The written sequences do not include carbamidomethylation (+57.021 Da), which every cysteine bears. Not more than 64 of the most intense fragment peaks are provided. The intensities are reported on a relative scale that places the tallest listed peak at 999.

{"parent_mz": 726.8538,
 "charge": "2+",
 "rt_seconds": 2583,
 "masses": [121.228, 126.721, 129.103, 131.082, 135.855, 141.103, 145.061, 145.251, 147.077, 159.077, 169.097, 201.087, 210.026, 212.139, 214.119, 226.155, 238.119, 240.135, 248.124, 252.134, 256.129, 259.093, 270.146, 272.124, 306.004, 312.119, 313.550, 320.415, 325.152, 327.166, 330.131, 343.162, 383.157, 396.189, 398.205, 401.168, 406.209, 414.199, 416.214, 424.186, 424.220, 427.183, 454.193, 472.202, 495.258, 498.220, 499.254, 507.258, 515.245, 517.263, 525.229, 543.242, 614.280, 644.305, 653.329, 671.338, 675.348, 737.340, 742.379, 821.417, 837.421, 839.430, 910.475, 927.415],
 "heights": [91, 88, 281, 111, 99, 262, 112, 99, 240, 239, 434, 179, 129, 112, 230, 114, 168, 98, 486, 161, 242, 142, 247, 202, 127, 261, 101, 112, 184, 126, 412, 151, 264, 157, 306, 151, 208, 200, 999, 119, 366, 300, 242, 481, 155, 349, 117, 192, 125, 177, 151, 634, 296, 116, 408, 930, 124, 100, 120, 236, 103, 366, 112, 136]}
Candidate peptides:
1) EEAAAAAPAPGTPATGA	99%
PTMs: none
Chemical formula: C61H97N17O24
Monoisotopic mass: 1451.6892 Da
Matched intensity: 73%
Bonds covered: 12 of 16
Observed mass: 1451.693 Da
Order not shown by the fragments: P10-G11, P13-A14, G16-A17
Fragment assignments:
ion	m/z
int. GT-28	131.082
int. AP-28	141.103
y2	147.077
int. GT	159.077
int. AP	169.097
int. EA	201.087
int. AAA	214.119
int. PGT-18	238.119
int. AAP	240.135
y3	248.124
int. TPA-18	252.134
int. PGT	256.129
b2	259.093
int. TPA	270.146
int. EAA	272.124
b3-18	312.119
int. APGT	327.166
b3	330.131
int. EAAA	343.162
b4-18	383.157
y5-18	398.205
b4	401.168
y5	416.214
int. PAPGT	424.220
b5-18	454.193
b5	472.202
y6-18	499.254
a6	515.245
y6	517.263
b6-18	525.229
b6	543.242
b7	614.280
y8-18	653.329
y8	671.338
y9	742.379
y10-18	821.417
y10	839.430

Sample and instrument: Digestion: Asp-N. MS2 spectra: HCD, acquired on Orbitrap Exploris 480.